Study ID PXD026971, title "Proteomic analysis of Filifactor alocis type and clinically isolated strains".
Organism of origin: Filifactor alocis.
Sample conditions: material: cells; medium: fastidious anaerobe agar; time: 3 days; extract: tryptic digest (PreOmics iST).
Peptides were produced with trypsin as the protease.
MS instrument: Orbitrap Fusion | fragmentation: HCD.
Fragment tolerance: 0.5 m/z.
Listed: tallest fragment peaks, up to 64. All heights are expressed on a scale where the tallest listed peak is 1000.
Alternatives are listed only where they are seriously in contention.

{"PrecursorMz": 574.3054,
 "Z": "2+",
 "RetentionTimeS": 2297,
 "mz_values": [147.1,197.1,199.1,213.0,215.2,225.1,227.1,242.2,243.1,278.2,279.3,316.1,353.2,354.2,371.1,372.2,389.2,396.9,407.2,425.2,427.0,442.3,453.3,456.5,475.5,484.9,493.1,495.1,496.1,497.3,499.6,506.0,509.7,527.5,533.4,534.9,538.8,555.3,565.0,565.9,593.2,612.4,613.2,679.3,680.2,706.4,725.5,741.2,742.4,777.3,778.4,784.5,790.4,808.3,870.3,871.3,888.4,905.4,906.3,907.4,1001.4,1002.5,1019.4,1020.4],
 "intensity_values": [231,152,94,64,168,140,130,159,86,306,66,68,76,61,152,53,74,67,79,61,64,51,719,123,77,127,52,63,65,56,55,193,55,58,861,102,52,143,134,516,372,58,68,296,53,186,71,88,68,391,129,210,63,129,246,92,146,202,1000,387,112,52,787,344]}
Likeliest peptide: KLEALGEEMK
Posterior probability: 0.99
Other candidates: nothing close
PTMs: none
Chemical formula: C49H86N12O17S
Monoisotopic mass: 1146.5955 Da
Matched intensity: 51%
Bond coverage: 9 of 9
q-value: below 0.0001
Residues whose order the peaks leave open: none
Fragment ions: y1+ 147.1, y2+ 278.2, y3+ 407.2, y5+ 593.2, y6+ 706.4, y7+ 777.3, y8+ 906.3, y9+ 1019.4, b2+ 242.2, b3+ 371.1, b4+ 442.3, b5+ 555.3, b6+ 612.4, b7+ 741.2, b8+ 870.3, b9+ 1001.4, y8-H2O+ 888.4, b2-NH3+ 225.1, b3-H2O+ 353.2, b4-NH3+ 425.2, b3+ 13C 372.2, y7+ 13C 778.4, b8+ 13C 871.3, y8+ 13C 907.4, y9+ 13C 1020.4